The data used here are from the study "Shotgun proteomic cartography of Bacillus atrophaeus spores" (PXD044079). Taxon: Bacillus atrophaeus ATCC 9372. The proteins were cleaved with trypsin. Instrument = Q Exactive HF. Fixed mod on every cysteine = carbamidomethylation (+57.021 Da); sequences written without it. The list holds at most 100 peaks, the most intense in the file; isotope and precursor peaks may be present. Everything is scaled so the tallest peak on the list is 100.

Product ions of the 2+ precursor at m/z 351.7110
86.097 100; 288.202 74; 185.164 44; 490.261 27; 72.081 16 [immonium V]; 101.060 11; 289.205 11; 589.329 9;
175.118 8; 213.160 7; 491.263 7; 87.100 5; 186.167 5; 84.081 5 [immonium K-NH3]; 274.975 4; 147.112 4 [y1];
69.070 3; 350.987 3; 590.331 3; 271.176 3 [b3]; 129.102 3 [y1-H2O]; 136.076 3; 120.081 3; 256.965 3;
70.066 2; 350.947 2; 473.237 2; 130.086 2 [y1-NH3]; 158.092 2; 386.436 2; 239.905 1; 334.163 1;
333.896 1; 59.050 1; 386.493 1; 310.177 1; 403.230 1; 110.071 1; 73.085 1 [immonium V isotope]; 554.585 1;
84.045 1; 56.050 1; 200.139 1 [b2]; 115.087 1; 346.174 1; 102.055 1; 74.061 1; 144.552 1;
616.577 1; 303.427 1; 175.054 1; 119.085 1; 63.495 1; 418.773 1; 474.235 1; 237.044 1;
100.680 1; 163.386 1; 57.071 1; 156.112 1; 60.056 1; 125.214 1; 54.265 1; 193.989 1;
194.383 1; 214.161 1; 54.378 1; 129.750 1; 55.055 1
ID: KAADAVK
Reliability: moderate, 80%
Could also be: none
Measured neutral mass: 701.407 Da